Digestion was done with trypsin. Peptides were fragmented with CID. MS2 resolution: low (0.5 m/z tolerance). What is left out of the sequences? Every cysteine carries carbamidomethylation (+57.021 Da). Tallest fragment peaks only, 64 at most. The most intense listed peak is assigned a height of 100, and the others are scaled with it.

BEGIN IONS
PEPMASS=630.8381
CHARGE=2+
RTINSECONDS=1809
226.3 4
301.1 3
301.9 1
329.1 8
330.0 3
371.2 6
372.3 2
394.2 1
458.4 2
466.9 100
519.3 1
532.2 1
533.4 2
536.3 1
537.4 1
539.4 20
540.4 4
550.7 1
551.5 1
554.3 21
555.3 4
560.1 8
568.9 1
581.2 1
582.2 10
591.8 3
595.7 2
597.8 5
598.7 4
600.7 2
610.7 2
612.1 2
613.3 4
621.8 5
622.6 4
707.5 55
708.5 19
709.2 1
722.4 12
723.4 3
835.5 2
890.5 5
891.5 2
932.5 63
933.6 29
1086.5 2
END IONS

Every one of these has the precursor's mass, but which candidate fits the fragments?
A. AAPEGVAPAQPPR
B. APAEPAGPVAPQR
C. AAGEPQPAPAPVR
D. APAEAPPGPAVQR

C - AAGEPQPAPAPVR.

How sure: firm, 99%
What each peak is: y3 at 371.2, y5 at 539.4, y7 at 707.5, y9 at 932.5, y9(2+) at 466.9, y11(2+) at 560.1, b4 at 329.1, b6 at 554.3, b8 at 722.4, b10 at 890.5, b12 at 1086.5, b6-H2O at 536.3, a4 at 301.1, parent-H2O(2+) at 621.8, y3 13C at 372.3, y5 13C at 540.4, b6 13C at 555.3, y7 13C at 708.5, b8 13C at 723.4, b10 13C at 891.5, y9 13C at 933.6